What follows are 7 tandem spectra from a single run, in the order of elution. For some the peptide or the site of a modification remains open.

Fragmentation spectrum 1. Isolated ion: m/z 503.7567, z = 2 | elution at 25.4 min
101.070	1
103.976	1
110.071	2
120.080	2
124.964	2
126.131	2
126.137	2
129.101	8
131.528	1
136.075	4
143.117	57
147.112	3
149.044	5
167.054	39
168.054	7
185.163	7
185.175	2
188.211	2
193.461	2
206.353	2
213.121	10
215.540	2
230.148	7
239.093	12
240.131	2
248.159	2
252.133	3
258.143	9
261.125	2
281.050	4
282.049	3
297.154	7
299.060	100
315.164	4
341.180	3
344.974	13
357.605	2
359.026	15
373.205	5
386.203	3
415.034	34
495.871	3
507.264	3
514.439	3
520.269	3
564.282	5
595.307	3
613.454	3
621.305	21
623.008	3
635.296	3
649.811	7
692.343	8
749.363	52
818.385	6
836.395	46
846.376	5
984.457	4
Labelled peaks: 120.080 = imm. F, 143.117 = a1+, 230.148 = a2+, 240.131 = b2-H2O+, 258.143 = b2+, 297.154 = b3-H2O+, 315.164 = b3+, 386.203 = b4+, 507.264 = y5+, 564.282 = y6+, 621.305 = y7+, 692.343 = y8+, 749.363 = y9+, 818.385 = y10-H2O+, 836.395 = y10+
Potential peptides:
* [Carbamidomethyl]-LSGAGGAGGFR (prob. 85%)
Molecular formula: C42H67N15O14
Theoretical neutral mass: 1005.4992 Da
Error: -0.3 ppm
Source protein: Alpha-internexin (INA, Q16352)

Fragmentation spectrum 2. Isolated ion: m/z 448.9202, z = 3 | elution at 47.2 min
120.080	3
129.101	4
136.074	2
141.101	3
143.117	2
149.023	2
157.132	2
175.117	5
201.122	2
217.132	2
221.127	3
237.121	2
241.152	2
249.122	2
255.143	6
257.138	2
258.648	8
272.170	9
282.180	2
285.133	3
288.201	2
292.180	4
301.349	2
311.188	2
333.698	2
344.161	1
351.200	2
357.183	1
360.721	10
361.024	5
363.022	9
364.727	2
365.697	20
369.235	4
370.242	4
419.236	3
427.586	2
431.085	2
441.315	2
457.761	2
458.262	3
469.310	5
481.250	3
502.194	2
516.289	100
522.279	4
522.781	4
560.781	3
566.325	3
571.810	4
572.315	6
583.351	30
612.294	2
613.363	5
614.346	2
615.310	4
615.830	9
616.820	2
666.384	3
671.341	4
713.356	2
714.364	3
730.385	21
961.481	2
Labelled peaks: 120.080 = imm. F, 141.101 = b2-H2O++, 175.117 = y1+, 255.143 = y2-NH3+, 258.648 = y4++, 272.170 = y2+, 282.180 = b2-NH3+, 292.180 = b5++, 344.161 = internal-M[Oxidation]VP, 357.183 = b6-NH3++, 365.697 = b6++, 370.242 = b3+, 419.236 = y3+, 427.586 = p-CH4SO+++, 441.315 = a4+, 469.310 = b4+, 516.289 = y4+, 566.325 = b5-NH3+, 583.351 = b5+, 666.384 = b6-CH4SO+, 713.356 = b6-NH3+, 730.385 = b6+
Potential peptides:
* [Carbamidomethyl]-KLAVNM[Oxidation]VPFPR (prob. 55%)

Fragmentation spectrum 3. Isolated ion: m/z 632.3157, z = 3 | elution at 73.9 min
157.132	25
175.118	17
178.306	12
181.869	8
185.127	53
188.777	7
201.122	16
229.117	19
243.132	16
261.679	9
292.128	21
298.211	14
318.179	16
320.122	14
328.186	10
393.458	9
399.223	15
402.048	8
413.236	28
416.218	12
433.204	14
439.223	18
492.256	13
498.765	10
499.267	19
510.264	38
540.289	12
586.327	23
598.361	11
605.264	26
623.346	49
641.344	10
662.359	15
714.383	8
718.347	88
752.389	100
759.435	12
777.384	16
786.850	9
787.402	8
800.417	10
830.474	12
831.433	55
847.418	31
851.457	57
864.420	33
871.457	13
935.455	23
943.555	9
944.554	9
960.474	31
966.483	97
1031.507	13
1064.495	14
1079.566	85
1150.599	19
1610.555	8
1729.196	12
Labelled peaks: 175.118 = y1+, 416.218 = b6++, 492.256 = y4+, 598.361 = y6-CH4SO+, 605.264 = b4+, 662.359 = y6+, 718.347 = b5+, 777.384 = y7+, 800.417 = y8-CH4SO+, 831.433 = b6+, 864.420 = y8+, 871.457 = y9-CH4SO+, 935.455 = y9+, 960.474 = b7+, 1031.507 = b8+, 1064.495 = y10+
Potential peptides:
* [Carbamidomethyl]-RFDEILEASDGIM[Oxidation]VAR (prob. 35%)
* RFD[Carbamidomethyl]EILEASDGIM[Oxidation]VAR (prob. 15%)
* RFDE[Carbamidomethyl]ILEASDGIM[Oxidation]VAR (prob. 15%)

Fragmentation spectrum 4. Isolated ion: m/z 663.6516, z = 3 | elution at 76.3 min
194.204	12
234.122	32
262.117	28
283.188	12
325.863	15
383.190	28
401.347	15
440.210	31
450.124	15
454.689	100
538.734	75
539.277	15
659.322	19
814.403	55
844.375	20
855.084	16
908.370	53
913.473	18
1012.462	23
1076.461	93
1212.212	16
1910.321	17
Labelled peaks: 234.122 = a2+, 262.117 = b2+, 383.190 = internal-PGID, 454.689 = y8++, 538.734 = y10++, 814.403 = b8+, 844.375 = y8-CH4SO+, 908.370 = y8+, 913.473 = b9+, 1012.462 = y10-CH4SO+, 1076.461 = y10+
Potential peptides:
* [Carbamidomethyl]-GFIGPGIDVPAPDM[Oxidation]STGER (prob. 30%)

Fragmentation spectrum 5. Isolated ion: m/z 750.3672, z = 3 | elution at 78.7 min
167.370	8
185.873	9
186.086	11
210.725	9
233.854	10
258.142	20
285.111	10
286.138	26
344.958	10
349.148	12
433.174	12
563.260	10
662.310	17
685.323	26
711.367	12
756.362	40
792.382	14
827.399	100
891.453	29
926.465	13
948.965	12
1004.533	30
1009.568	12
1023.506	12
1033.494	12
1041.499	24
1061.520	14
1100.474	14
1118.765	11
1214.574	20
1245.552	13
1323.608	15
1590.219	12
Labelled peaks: 186.086 = b2+, 286.138 = internal-DVA, 349.148 = b3+, 433.174 = internal-IGM[Oxidation]D, 662.310 = b12++, 685.323 = y5+, 756.362 = y6+, 792.382 = b7+, 827.399 = y7+, 891.453 = b8+, 926.465 = y8+, 1004.533 = b9+, 1023.506 = y18-H2O++, 1041.499 = y9+, 1245.552 = y11+, 1323.608 = b12+
Potential peptides:
* [Carbamidomethyl]-AGYTDKVVIGM[Oxidation]DVAASEFFR (prob. 70%)

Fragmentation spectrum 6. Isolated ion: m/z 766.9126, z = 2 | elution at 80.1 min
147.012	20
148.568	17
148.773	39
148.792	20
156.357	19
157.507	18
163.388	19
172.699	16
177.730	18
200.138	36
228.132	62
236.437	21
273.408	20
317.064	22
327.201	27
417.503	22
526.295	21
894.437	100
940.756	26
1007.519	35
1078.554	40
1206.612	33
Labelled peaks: 200.138 = a2+, 228.132 = b2+, 327.201 = b3+, 526.295 = b5+, 894.437 = y8+, 1007.519 = y9+, 1078.554 = y10+, 1206.612 = y11+
Potential peptides:
* [Carbamidomethyl]-GLVQALGLSNFNSR (prob. 35%)

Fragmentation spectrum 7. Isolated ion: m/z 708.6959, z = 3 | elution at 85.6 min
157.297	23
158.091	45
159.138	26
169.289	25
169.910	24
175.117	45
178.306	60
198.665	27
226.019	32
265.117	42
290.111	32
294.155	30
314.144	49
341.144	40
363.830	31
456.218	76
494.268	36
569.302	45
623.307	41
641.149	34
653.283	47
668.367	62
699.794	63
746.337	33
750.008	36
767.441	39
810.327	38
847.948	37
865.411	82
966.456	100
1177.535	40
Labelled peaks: 158.091 = a2+, 175.117 = y1+, 314.144 = b3+, 456.218 = b5+, 494.268 = y4+, 569.302 = b6+, 623.307 = y5+, 668.367 = b7+, 767.441 = b8+, 865.411 = y7+, 966.456 = y8+, 1177.535 = y10-NH3+
Potential peptides:
* [Carbamidomethyl]-GAQAAIVVYDITNQETFAR (prob. 70%)

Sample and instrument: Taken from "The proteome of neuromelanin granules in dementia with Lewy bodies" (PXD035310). Species: Homo sapiens. Protease: trypsin. Instrument = Orbitrap Fusion Lumos; fragmentation = HCD.